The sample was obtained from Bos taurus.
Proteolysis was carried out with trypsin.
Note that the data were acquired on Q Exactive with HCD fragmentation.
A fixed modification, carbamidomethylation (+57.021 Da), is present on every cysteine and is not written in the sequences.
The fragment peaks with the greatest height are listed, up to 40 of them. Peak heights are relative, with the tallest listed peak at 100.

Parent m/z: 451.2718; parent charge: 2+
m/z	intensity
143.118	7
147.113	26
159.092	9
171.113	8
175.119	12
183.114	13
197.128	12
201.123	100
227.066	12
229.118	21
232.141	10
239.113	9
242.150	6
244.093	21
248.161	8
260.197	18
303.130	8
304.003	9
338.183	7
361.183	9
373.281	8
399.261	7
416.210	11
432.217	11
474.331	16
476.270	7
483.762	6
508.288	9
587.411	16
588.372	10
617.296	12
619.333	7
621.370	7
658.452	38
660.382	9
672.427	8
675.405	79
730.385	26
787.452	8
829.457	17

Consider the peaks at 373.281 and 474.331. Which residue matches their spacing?
Measured gap 101.050 versus residue mass 101.048: a match to threonine (T).

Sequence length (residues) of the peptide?
Residues: 8.

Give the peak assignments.
147.113 y1, 260.197 y2, 373.281 y3, 474.331 y4, 587.411 y5, 658.452 y6, 244.093 b2, 227.066 b2-NH3, 399.261 int AITL

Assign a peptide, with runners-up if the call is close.
1. DQAITLLK (prob. 99%)
Likely also present: LGITHVLNAAEGR, 3+, precursor 450.92. Ions: 171.113 b2, 175.119 y1, 232.141 y2, 361.183 y3, 432.217 y4, 617.296 y6, 621.370 b6, 730.385 y7, 829.457 y8